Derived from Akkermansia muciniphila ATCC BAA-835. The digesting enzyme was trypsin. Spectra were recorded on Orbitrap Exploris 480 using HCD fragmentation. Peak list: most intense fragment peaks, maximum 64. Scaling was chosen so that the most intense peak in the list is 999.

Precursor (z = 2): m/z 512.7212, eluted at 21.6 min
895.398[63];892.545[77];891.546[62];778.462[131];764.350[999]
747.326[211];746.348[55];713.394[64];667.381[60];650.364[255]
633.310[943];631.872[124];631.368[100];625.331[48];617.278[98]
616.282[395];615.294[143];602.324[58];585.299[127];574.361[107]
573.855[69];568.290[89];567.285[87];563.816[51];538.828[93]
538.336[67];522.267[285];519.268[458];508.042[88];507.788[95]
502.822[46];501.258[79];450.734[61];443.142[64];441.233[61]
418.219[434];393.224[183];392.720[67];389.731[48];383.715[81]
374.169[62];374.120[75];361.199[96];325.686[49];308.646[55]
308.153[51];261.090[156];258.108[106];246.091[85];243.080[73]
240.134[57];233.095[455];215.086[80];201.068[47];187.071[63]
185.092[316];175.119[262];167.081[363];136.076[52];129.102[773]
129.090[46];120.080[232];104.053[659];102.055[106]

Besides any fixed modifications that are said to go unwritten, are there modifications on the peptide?
No, nothing to report.

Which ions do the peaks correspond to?
y1 at 175.119 | y2 at 361.199 | y3 at 418.219 | y4 at 519.268 | y5 at 633.310 | y6 at 764.350 | y7 at 895.398 | b2 at 261.090 | y4-H2O at 501.258 | y5-H2O at 615.294 | y5-NH3 at 616.282 | y5-H2O++ at 308.153 | y5-NH3++ at 308.646 | y6-NH3 at 747.326 | y6-NH3++ at 374.169 | b2-H2O at 243.080 | b3-H2O at 374.120 | a1 at 102.055 | a2 at 233.095 | int. MN at 246.091 | M immonium at 104.053

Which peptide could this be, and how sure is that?
EMMNTGWR
Estimated probability: 99%

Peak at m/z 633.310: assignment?
It is y5 at m/z 633.310: the last 5 residues (NTGWR), charge 1+.

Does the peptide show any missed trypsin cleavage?
There are none.